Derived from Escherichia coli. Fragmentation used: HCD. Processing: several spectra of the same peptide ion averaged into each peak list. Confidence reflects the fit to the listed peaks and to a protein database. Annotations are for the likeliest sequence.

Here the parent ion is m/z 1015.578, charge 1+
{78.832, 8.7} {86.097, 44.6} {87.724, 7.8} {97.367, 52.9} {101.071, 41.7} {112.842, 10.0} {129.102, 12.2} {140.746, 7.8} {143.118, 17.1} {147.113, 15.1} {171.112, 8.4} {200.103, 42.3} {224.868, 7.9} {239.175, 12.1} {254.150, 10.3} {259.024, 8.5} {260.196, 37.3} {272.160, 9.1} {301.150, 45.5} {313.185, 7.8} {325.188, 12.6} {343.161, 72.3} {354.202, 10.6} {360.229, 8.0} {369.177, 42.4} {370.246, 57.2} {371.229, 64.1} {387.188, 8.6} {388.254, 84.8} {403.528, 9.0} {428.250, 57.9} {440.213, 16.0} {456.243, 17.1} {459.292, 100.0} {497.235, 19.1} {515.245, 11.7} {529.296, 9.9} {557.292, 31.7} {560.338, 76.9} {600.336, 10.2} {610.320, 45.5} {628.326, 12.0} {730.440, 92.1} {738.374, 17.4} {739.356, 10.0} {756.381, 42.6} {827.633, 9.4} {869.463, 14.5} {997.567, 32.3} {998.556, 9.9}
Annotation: 147.113 y1, 260.196 y2, 388.254 y3, 459.292 y4, 560.338 y5, 730.440 y7, 171.112 b2, 343.161 b4, 456.243 b5, 557.292 b6, 628.326 b7, 756.381 b8, 869.463 b9, 129.102 y1-H2O, 370.246 y3-H2O, 610.320 b7-H2O, 738.374 b8-H2O, 739.356 b8-NH3, 143.118 a2, 428.250 a5, 529.296 a6, 600.336 a7, 997.567 parent-H2O, 998.556 parent-NH3, 200.103 internal AQ, 254.150 internal GLT-H2O, 272.160 internal GLT, 301.150 internal TAQ, 313.185 internal AQL, 387.188 internal DGLT, 86.097 immonium L/I, 101.071 immonium Q
Shortlist:
1) GIDGLTAQLK [0.99]
Mods: none
Calculated monoisotopic mass: 1014.5710 Da
Share of listed intensity explained: 77%
Order not fixed by the main ion series: G1-I2